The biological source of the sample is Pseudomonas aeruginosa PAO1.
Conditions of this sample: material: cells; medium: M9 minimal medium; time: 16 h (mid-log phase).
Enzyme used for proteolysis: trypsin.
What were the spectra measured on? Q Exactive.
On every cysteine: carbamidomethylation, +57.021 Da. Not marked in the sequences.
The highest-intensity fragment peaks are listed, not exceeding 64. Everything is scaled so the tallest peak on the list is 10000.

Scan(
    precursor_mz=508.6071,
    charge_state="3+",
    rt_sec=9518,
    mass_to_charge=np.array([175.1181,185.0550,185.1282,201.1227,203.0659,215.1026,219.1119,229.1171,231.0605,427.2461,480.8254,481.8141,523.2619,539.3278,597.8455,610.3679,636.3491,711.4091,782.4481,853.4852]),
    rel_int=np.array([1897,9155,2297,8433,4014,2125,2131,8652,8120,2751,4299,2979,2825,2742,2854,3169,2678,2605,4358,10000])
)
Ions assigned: 539.3278 y5 | 610.3679 y6 | 711.4091 y7 | 782.4481 y8 | 853.4852 y9 | 427.2461 y9++ | 597.8455 y12++ | 231.0605 b2 | 201.1227 y2-NH3 | 203.0659 a2 | 185.1282 int(LA) | 215.1026 int(DV) | 229.1171 int(DL)
Suggested sequence: DDVDLLAATAHALAK
Estimated probability: 99%
Close rivals: none
Modifications: none | Molecular formula: C66H110N18O23 | Theoretical neutral mass: 1522.7991 Da | Intensity explained: 71% | Bonds covered: 7 of 14 | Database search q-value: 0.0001 | From protein: Chemotaxis protein CheA (chpA, Q9I696) | Organism: Pseudomonas aeruginosa | Neutral mass: 1522.799 Da | Stretches of unproven order: D4-L6, H11-K15